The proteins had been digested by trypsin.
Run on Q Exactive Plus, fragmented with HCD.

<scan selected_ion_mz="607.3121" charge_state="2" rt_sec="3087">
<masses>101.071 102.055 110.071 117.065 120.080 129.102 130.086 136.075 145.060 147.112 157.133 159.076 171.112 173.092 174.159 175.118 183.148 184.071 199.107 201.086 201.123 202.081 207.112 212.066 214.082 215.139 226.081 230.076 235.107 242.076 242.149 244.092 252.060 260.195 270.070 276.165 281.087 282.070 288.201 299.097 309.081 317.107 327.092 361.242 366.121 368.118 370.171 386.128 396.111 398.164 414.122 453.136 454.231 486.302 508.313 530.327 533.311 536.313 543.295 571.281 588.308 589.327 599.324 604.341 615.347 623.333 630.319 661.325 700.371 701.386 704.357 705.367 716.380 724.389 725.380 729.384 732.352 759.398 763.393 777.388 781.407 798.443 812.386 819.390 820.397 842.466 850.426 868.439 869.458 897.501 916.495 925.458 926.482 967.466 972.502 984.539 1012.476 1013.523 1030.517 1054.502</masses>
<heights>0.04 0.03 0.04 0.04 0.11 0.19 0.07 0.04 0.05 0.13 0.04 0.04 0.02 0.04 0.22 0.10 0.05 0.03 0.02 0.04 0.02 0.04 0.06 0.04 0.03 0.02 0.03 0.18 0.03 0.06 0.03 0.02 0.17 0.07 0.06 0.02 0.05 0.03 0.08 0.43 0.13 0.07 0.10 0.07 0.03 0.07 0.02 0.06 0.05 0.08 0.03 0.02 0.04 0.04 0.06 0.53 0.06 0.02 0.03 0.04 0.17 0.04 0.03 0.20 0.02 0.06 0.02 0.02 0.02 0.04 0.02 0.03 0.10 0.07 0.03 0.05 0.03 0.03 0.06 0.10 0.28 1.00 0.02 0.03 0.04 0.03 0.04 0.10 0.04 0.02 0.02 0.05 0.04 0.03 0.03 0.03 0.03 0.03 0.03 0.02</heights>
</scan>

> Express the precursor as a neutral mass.
The neutral mass is 1212.610 Da, from (m/z − 1.00728) × 2.

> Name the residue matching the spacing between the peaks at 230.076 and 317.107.
The gap comes to 87.031. The residue that fits is serine (S), residue mass 87.032.

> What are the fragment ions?
175.118	y1+
202.081	a2+
212.066	b2-H2O+
230.076	b2+
276.165	y2+
299.097	b3-H2O+
317.107	b3+
398.164	b4-H2O+
571.281	y5-NH3+
588.308	y5+
701.386	y6+
781.407	y7-NH3+
798.443	y7+
897.501	y8+
984.539	y9+

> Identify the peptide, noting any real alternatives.
NDSVPLPTNTR [firm]

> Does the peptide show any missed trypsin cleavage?
None present.